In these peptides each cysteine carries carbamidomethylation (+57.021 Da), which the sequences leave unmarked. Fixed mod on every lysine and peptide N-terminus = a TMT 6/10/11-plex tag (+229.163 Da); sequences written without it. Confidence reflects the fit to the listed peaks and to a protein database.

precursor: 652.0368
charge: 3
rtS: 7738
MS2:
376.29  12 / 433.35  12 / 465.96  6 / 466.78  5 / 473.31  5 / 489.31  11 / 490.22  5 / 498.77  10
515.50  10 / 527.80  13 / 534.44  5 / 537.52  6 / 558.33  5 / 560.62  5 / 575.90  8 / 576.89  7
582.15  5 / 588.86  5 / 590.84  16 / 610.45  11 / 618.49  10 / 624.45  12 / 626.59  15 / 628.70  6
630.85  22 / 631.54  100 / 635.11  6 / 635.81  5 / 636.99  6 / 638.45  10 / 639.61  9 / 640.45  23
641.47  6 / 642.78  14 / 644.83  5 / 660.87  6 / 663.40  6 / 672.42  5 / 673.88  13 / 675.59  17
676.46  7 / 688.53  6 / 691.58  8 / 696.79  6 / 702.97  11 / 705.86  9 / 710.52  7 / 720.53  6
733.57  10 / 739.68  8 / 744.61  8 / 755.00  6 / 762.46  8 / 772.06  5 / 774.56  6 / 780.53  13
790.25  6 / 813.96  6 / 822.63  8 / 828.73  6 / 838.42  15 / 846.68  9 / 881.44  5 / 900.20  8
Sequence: RMNYSDAIVWLK
Estimated confidence: very strong, 98%
Mods: only the fixed ones | Chemical formula: C84[13C]8H146N20[15N]2O22S | Error: -1.3 ppm | Share of listed intensity explained: 35% | Cleavages seen: 7 of 11 | Stretches of unproven order: R1-N3, Y4-S5, A7-I8
Peaks accounted for:
| m/z | ion |
|---|---|
| 376.29 | y1+ |
| 675.59 | y3+ |
| 774.56 | y4+ |
| 537.52 | y7++ |
| 631.54 | b3+ |
| 881.44 | b5+ |
| 498.77 | b6++ |
| 590.84 | b8++ |
| 640.45 | b9++ |
| 733.57 | b10++ |
| 489.31 | y2+ or a2+ |
| 676.46 | y3+ 13C |

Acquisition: The sample was prepared from Homo sapiens. Peptides were produced with trypsin as the protease. Spectra were recorded on Orbitrap Fusion using CID fragmentation. Fragment m/z values are accurate only to about 0.5.